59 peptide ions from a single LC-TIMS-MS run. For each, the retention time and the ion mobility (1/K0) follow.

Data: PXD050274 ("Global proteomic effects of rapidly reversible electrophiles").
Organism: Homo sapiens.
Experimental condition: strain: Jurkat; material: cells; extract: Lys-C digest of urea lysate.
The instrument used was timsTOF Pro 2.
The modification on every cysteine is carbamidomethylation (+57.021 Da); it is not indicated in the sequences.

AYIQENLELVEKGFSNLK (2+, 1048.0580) RT 42.1 min; 1/K0 = 1.260
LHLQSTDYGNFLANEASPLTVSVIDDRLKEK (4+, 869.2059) RT 40.7 min; 1/K0 = 1.037
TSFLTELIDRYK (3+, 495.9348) RT 43.6 min; 1/K0 = 0.756
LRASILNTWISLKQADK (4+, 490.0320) RT 36.6 min; 1/K0 = 0.783
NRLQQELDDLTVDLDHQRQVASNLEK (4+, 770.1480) RT 39.7 min; 1/K0 = 0.937
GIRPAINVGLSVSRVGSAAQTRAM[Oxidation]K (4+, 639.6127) RT 28.3 min; 1/K0 = 0.922
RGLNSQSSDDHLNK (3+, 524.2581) RT 13.9 min; 1/K0 = 0.771
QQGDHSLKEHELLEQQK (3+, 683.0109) RT 18.7 min; 1/K0 = 0.882
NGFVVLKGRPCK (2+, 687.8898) RT 21.8 min; 1/K0 = 0.968
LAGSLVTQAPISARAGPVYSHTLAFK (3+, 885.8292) RT 34.5 min; 1/K0 = 1.062
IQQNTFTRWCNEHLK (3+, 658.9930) RT 27.2 min; 1/K0 = 0.878
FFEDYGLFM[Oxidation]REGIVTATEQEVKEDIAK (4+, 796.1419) RT 43.6 min; 1/K0 = 1.021
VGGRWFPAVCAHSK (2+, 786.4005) RT 26.5 min; 1/K0 = 1.001
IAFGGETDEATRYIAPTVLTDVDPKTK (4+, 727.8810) RT 37.9 min; 1/K0 = 0.971
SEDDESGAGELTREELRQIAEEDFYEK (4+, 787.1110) RT 38.2 min; 1/K0 = 0.946
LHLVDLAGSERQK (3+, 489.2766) RT 25.7 min; 1/K0 = 0.808
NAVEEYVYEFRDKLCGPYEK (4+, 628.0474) RT 41.0 min; 1/K0 = 0.858
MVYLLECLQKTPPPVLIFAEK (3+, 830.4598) RT 49.8 min; 1/K0 = 1.065
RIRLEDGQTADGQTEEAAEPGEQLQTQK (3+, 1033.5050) RT 23.9 min; 1/K0 = 0.994
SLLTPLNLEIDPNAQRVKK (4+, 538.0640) RT 36.3 min; 1/K0 = 0.796
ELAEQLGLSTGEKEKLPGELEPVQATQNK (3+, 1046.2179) RT 33.6 min; 1/K0 = 1.147
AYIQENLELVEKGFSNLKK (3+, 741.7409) RT 39.1 min; 1/K0 = 0.967
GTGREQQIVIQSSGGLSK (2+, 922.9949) RT 24.0 min; 1/K0 = 1.058
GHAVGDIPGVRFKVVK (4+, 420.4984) RT 26.5 min; 1/K0 = 0.748
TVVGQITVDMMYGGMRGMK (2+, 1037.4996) RT 40.9 min; 1/K0 = 1.242
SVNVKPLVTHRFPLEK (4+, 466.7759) RT 27.4 min; 1/K0 = 0.778
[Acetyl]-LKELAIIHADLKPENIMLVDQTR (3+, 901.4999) RT 52.1 min; 1/K0 = 1.080
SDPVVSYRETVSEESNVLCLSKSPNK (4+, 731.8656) RT 33.0 min; 1/K0 = 0.894
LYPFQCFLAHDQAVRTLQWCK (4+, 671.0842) RT 42.1 min; 1/K0 = 0.899
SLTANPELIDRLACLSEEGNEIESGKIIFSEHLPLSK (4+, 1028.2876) RT 46.5 min; 1/K0 = 1.149
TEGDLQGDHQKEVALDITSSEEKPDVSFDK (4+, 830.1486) RT 30.1 min; 1/K0 = 0.976
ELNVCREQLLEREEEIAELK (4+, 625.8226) RT 34.6 min; 1/K0 = 0.869
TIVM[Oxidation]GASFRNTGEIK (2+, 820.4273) RT 25.1 min; 1/K0 = 1.084
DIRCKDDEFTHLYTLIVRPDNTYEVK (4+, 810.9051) RT 38.9 min; 1/K0 = 1.004
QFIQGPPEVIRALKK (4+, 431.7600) RT 32.1 min; 1/K0 = 0.720
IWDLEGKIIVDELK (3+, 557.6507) RT 41.4 min; 1/K0 = 0.850
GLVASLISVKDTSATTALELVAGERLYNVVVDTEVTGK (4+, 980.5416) RT 52.5 min; 1/K0 = 1.174
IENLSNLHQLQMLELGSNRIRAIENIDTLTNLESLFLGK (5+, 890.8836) RT 52.4 min; 1/K0 = 1.018
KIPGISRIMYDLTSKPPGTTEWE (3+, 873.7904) RT 41.0 min; 1/K0 = 0.927
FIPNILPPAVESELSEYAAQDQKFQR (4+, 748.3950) RT 45.7 min; 1/K0 = 0.947
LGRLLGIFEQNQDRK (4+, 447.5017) RT 32.3 min; 1/K0 = 0.744
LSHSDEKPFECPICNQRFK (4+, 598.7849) RT 24.4 min; 1/K0 = 0.856
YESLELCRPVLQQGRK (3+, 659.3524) RT 27.2 min; 1/K0 = 0.867
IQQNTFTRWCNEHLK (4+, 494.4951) RT 27.2 min; 1/K0 = 0.755
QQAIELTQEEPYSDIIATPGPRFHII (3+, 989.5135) RT 43.5 min; 1/K0 = 1.098
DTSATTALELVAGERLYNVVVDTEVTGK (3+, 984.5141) RT 50.0 min; 1/K0 = 1.165
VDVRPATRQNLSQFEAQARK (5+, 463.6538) RT 24.4 min; 1/K0 = 0.805
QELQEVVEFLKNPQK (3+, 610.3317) RT 38.8 min; 1/K0 = 0.868
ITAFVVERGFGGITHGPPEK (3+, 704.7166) RT 32.4 min; 1/K0 = 0.918
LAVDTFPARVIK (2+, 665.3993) RT 31.5 min; 1/K0 = 0.988
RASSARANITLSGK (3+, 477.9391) RT 16.6 min; 1/K0 = 0.797
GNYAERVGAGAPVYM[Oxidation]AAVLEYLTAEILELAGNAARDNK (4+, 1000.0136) RT 56.8 min; 1/K0 = 1.086
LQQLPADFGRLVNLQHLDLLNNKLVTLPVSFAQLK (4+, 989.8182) RT 50.3 min; 1/K0 = 1.127
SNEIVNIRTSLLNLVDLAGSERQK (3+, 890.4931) RT 47.0 min; 1/K0 = 1.087
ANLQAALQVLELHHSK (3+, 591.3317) RT 35.8 min; 1/K0 = 0.824
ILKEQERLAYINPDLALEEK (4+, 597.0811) RT 33.4 min; 1/K0 = 0.882
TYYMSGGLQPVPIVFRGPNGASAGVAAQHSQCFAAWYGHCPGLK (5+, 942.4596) RT 39.8 min; 1/K0 = 1.116
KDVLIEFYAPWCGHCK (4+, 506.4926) RT 37.4 min; 1/K0 = 0.786
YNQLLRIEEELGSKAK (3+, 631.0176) RT 34.3 min; 1/K0 = 0.870